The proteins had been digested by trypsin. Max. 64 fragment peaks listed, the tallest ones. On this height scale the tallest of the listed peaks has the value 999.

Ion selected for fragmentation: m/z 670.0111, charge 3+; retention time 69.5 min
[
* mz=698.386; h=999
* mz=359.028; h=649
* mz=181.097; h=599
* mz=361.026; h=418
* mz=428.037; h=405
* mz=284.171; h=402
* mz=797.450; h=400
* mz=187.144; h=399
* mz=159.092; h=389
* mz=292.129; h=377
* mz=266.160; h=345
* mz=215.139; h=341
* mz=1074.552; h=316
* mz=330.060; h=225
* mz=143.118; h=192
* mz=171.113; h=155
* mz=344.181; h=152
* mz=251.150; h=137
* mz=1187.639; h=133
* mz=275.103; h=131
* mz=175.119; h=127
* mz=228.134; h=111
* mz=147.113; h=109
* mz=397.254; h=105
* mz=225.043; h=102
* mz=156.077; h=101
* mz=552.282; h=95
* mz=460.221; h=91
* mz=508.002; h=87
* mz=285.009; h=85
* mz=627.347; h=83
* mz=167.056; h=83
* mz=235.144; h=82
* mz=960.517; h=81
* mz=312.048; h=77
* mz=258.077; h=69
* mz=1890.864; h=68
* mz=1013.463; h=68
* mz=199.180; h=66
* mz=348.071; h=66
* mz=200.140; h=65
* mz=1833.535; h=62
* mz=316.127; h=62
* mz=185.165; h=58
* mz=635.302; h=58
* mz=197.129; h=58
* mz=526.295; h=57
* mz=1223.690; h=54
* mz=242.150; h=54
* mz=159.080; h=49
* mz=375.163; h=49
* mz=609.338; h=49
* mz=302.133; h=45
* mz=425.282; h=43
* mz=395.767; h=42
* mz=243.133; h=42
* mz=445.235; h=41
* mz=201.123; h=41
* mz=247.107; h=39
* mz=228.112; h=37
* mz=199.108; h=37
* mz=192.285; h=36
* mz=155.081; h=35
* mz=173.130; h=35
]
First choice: YQTLEWLNYVATELHK (prob. 0.99)
Molecular formula: C94H138N22O27; Explained intensity: 43%; Residues whose order the peaks leave open: Y1-Q2, T3-E5
What each peak is:
[
* mz=698.386; h=999; annotation=y6
* mz=359.028; h=649; annotation=?
* mz=181.097; h=599; annotation=?
* mz=361.026; h=418; annotation=?
* mz=428.037; h=405; annotation=?
* mz=284.171; h=402; annotation=y2
* mz=797.450; h=400; annotation=y7
* mz=187.144; h=399; annotation=?
* mz=159.092; h=389; annotation=imm. W
* mz=292.129; h=377; annotation=b2
* mz=266.160; h=345; annotation=y2-H2O
* mz=215.139; h=341; annotation=?
* mz=1074.552; h=316; annotation=y9
* mz=330.060; h=225; annotation=?
* mz=143.118; h=192; annotation=?
* mz=171.113; h=155; annotation=?
* mz=344.181; h=152; annotation=int TLE
* mz=251.150; h=137; annotation=?
* mz=1187.639; h=133; annotation=y10
* mz=275.103; h=131; annotation=b2-NH3
* mz=175.119; h=127; annotation=?
* mz=228.134; h=111; annotation=?
* mz=147.113; h=109; annotation=y1
* mz=397.254; h=105; annotation=y3
* mz=225.043; h=102; annotation=?
* mz=156.077; h=101; annotation=?
* mz=552.282; h=95; annotation=?
* mz=460.221; h=91; annotation=?
* mz=508.002; h=87; annotation=?
* mz=285.009; h=85; annotation=?
* mz=627.347; h=83; annotation=y5
* mz=167.056; h=83; annotation=?
* mz=235.144; h=82; annotation=?
* mz=960.517; h=81; annotation=y8
* mz=312.048; h=77; annotation=?
* mz=258.077; h=69; annotation=?
* mz=1890.864; h=68; annotation=?
* mz=1013.463; h=68; annotation=?
* mz=199.180; h=66; annotation=?
* mz=348.071; h=66; annotation=?
* mz=200.140; h=65; annotation=?
* mz=1833.535; h=62; annotation=?
* mz=316.127; h=62; annotation=?
* mz=185.165; h=58; annotation=?
* mz=635.302; h=58; annotation=b5
* mz=197.129; h=58; annotation=?
* mz=526.295; h=57; annotation=y4
* mz=1223.690; h=54; annotation=?
* mz=242.150; h=54; annotation=?
* mz=159.080; h=49; annotation=?
* mz=375.163; h=49; annotation=b3-H2O
* mz=609.338; h=49; annotation=y5-H2O
* mz=302.133; h=45; annotation=int ATE
* mz=425.282; h=43; annotation=?
* mz=395.767; h=42; annotation=?
* mz=243.133; h=42; annotation=?
* mz=445.235; h=41; annotation=?
* mz=201.123; h=41; annotation=?
* mz=247.107; h=39; annotation=?
* mz=228.112; h=37; annotation=?
* mz=199.108; h=37; annotation=?
* mz=192.285; h=36; annotation=?
* mz=155.081; h=35; annotation=?
* mz=173.130; h=35; annotation=?
]